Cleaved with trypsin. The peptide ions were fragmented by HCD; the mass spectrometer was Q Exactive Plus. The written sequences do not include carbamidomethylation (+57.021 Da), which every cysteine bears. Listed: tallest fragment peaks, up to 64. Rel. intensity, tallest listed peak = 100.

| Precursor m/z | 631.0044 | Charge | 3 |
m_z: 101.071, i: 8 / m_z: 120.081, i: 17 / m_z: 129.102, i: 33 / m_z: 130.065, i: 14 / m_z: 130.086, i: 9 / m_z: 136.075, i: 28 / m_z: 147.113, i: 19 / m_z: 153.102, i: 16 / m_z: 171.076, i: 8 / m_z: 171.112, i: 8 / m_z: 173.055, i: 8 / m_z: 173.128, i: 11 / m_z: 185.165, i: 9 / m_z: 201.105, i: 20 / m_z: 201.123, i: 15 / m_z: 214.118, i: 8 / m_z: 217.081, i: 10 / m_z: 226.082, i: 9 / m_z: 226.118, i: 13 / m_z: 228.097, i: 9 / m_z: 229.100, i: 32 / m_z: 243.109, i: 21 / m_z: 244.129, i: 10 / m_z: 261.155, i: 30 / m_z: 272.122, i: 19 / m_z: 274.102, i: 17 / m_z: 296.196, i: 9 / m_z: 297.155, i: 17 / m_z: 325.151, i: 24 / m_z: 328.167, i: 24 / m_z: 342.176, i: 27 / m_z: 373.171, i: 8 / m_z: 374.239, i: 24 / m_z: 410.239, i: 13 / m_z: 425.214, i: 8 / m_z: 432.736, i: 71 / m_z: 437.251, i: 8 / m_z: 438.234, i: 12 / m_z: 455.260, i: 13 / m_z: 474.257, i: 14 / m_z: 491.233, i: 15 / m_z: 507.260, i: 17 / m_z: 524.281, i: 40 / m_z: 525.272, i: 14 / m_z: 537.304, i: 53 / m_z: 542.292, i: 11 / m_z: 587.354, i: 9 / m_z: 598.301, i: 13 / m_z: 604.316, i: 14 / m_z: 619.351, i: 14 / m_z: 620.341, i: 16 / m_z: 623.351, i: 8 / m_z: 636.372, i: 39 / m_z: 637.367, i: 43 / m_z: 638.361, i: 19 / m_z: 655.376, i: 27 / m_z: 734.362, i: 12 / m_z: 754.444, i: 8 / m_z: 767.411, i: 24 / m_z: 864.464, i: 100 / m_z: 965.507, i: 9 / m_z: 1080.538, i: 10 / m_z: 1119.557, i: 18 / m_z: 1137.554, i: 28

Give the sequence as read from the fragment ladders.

With a charge of 3+, the precursor at m/z 631.0044 amounts to 1889.991 Da as a neutral molecule.

Start at 19.018 (water plus a proton) and follow the y series from the C-terminus:
y1 147.113: +128.095 = K
y2 261.155: +114.042 = N
y3 374.239: +113.084 = L/I
y4 537.304: +163.065 = Y
y5 636.372: +99.068 = V
y6 767.411: +131.039 = M
y7 864.464: +97.053 = P
y8 965.507: +101.043 = T
y9 1080.538: +115.031 = D
y10 1137.554: +57.016 = G
From the last y ion up to MH+: 753.44 = an unresolved gap

b-ion ladder, read starting at the N-terminus, from a single proton (1.007):
b2 243.109: +242.102 = a gap that could be N + Q
b3 342.176: +99.067 = V
b4 455.260: +113.084 = L/I
b5 542.292: +87.032 = S
b6 655.376: +113.084 = L/I
b7 754.444: +99.068 = V

Result: <242.102>VLSLVGDTPMVYLNK, incomplete where a mass is shown. Each L may be isoleucine.

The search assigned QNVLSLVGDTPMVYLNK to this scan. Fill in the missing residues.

- QN: calculated 242.102, observed 242.102
Total: 1889.992 Da calculated, 1889.991 Da from the precursor.

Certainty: 99%
What each peak is: 101.071 a1; 129.102 y1-H2O; 130.086 y1-NH3; 136.075 imm(Y); 147.113 y1; 173.055 internal-GD; 173.128 internal-LS-CO; 201.105 internal-PM-CO; 201.123 internal-LS; 214.118 internal-NV; 217.081 internal-DT; 226.082 b2-NH3; 229.100 internal-PM; 243.109 b2; 244.129 y2-NH3; 261.155 y2; 272.122 internal-VGD; 274.102 internal-GDT; 325.151 b3-NH3; 328.167 internal-PMV; 342.176 b3; 373.171 internal-VGDT; 374.239 y3; 432.736 y7++; 437.251 b4-H2O; 438.234 b4-NH3; 455.260 b4; 474.257 y8-H2O++; 491.233 internal-PMVY; 507.260 internal-MVYL; 524.281 b5-H2O; 537.304 y4; 542.292 b5; 604.316 internal-PMVYL; 636.372 y5; 637.367 b6-H2O; 655.376 b6; 754.444 b7; 767.411 y6; 864.464 y7; 965.507 y8; 1080.538 y9; 1119.557 y10-H2O; 1137.554 y10